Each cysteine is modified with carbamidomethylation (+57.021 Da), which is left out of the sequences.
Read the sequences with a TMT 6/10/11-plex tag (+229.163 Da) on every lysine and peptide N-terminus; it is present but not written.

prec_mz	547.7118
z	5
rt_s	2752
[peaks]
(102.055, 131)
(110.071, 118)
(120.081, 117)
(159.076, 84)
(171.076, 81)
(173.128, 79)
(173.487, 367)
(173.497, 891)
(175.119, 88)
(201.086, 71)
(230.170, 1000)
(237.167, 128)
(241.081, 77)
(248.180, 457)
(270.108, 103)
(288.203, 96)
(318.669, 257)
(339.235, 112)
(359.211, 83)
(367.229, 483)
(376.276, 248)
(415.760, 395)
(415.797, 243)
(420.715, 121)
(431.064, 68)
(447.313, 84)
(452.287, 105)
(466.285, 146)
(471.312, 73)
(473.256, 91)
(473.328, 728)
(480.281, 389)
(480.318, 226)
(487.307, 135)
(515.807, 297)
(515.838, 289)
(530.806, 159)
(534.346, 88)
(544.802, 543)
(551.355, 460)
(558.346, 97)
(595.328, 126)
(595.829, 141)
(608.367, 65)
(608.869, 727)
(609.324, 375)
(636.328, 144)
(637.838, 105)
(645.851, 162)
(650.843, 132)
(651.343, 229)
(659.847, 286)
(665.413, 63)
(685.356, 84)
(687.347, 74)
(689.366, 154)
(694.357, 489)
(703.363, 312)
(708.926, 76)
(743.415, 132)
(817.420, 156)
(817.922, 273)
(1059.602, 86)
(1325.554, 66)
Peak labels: 102.055 is immonium E, 201.086 is AE internal, 230.170 is intact tag, 237.167 is y2++, 359.211 is b1, 376.276 is y1, 415.760 is b3++, 415.797 is y3++, 471.312 is y4-H2O++, 473.256 is b2, 473.328 is y2, 480.281 is b4++, 480.318 is y4++, 487.307 is KE internal, 515.838 is y5++, 544.802 is b5++, 551.355 is y6++, 558.346 is AEK internal, 608.869 is y7++, 609.324 is b6++, 650.843 is b7-H2O++, 659.847 is b7++, 665.413 is y8++, 694.357 is b8-H2O++, 703.363 is b8++, 708.926 is y9++, 817.420 is b10++, 817.922 is b10++ isotope
Rank 1: ENKEEETSIDAAEKPK
Assignment confidence: firm, 99%
Formula: C107[13C]16H204N24[15N]4O40
Theoretical neutral mass: 2733.5208 Da
Mass error: +0.7 ppm
Share of listed intensity explained: 58%
Backbone bonds with an ion: 15 of 15
Precursor neutral mass: 2733.523 Da
Stretches of unproven order: none

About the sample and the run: Sample source (organism): Sus scrofa domesticus. The sample: strain: Large White; material: myocardial tissue. Digestion enzyme: trypsin. Spectra from Orbitrap Fusion, fragmentation method HCD.